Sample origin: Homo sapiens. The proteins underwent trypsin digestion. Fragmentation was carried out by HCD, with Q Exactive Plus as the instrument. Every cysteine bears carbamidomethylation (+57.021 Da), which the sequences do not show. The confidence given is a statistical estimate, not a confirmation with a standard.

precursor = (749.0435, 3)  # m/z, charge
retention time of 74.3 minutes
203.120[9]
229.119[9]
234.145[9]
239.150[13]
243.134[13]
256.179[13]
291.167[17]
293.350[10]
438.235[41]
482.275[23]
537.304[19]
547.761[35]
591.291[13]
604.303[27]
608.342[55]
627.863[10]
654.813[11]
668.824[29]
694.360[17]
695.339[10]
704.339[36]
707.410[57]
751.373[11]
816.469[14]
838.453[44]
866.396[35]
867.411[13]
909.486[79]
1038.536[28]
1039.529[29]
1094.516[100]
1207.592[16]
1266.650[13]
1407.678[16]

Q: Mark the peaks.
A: b(10) at 1094.516, y(9) at 909.486, y(7) at 707.410, y(6) at 608.342, y(8) at 838.453, y(4) at 438.235, b(13)(2+) at 704.339, b(8) at 866.396, b(10)(2+) at 547.761, b(12)(2+) at 668.824, y(10) at 1038.536, b(11)(2+) at 604.303, b(4) at 482.275, y(5) at 537.304, b(6) at 694.360, y(3) at 291.167, b(13) at 1407.678, b(11) at 1207.592, b(2)-17 at 239.150, int(LE) at 243.134, b(2) at 256.179, y(12) at 1266.650, b(7) at 751.373, b(13)-18(2+) at 695.339, int(DL) at 229.119, y(2) at 234.145

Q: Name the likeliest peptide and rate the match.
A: VRPEPN[Deamidated]GDLDLEAMVAVFGSK
Match confidence: fairly confident, 95%

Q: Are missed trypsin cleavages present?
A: None present.

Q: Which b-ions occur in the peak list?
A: b2, b4, b6, b7, b8, b10, b11, b12 and b13.